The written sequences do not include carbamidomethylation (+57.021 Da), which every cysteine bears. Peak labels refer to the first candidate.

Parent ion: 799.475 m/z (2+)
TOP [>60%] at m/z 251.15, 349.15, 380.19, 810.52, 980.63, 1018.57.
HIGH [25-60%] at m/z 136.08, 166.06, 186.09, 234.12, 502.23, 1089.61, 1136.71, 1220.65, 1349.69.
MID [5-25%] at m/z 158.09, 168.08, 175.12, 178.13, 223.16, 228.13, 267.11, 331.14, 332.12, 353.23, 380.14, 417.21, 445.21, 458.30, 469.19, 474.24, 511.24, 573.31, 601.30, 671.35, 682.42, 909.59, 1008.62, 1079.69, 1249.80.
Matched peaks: y4 (458.30), y7 +PVR (810.52), y8 +V (909.59), y9 +A (980.63), y10 +V (1079.69), y11 +G (1136.71), y12 +L (1249.80), b2 +QG (186.09), b3 +Y (349.15), b2-18 (168.08), b3-18 (331.14), b3-17 (332.12), b4-17 (445.21), b5-17 (502.23), b6-17 (601.30), b7-18 (671.35), a2 (158.09), GVA internal (228.13), PVR internal (353.23), imm(Y) (136.08)
Best hit: QGYLGVAVPVRPTLK
Match probability: 99%
PTMs: none | Theoretical neutral mass: 1596.9352 Da | Share of listed intensity explained: 48% | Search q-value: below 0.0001 | Protein match: N-acetyltransferase domain-containing protein (PMI3113, B4F0S6) | Species: Proteus mirabilis | Precursor neutral mass: 1596.935 Da | Order not shown by the fragments: Q1-G2, P9-R11, P12-K15
Likely co-fragmented peptide: LHEMAPSSLNFVVR, charge 2, m/z 800.42; its peaks: y1 (175.12), b2 (251.15), b3 (380.19), b4 (511.24), y9 (1018.57), y10 (1089.61), y11 (1220.65), y12 (1349.69)

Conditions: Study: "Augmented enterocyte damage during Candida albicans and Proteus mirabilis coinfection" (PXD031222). Organisms in this study: Candida albicans and Proteus mirabilis HI4320. Sample conditions: strain: HI4320; medium: KBM cell culture medium; treatment: none (unconditioned medium); time: 5 h. Peptides were produced with trypsin as the protease. The mass spectrometer was Q Exactive HF.